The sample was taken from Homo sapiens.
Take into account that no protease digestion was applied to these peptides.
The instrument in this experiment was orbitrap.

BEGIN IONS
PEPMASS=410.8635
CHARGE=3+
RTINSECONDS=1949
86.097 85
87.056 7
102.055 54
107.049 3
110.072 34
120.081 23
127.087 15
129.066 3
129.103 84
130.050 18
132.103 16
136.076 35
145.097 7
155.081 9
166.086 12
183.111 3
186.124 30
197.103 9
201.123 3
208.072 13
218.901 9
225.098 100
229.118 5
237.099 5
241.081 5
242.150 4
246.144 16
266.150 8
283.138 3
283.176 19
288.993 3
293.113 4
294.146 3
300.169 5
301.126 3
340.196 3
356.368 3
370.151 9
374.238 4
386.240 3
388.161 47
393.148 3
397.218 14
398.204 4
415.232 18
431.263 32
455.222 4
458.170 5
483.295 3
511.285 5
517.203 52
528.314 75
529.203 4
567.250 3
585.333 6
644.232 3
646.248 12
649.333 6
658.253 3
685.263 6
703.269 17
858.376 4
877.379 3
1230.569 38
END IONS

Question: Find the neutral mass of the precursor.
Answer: In daltons, 1229.569, from (m/z − 1.00728) × 3.

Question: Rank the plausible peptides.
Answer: SHYEEGPGKNL
ID confidence: confident, 99%

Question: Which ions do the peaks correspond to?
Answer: 225.10 -> b2; 86.10 -> imm(L/I); 528.31 -> y5; 102.06 -> imm(E); 517.20 -> b4; 388.16 -> b3; 1230.57 -> precursor; 136.08 -> imm(Y); 110.07 -> imm(H); 431.26 -> y4; 186.12 -> int. GK; 283.18 -> int. PGK; 703.27 -> b6; 132.10 -> y1; 246.14 -> y2; 127.09 -> int. GP-CO; 397.22 -> int. PGKN; 646.25 -> b5; 155.08 -> int. GP; 197.10 -> a2; 370.15 -> b3-H2O; 87.06 -> imm(N); 585.33 -> y6; 685.26 -> b6-H2O; 511.29 -> y5-NH3; 229.12 -> y2-NH3; 300.17 -> int. GKN; 374.24 -> y3; 293.11 -> int. YE; 340.20 -> int. GPGK

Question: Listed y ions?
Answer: y1, y2, y3, y4, y5 and y6.

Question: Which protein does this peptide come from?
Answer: Cytochrome c oxidase subunit 7C, mitochondrial (COX7C, P15954), residues 17 to 27.

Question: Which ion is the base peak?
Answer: m/z 225.098 is due to b2, that is, the first 2 residues (SH), charge 1+.

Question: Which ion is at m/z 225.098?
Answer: Peak m/z 225.098 -> b2: the first 2 residues (SH), charge 1+.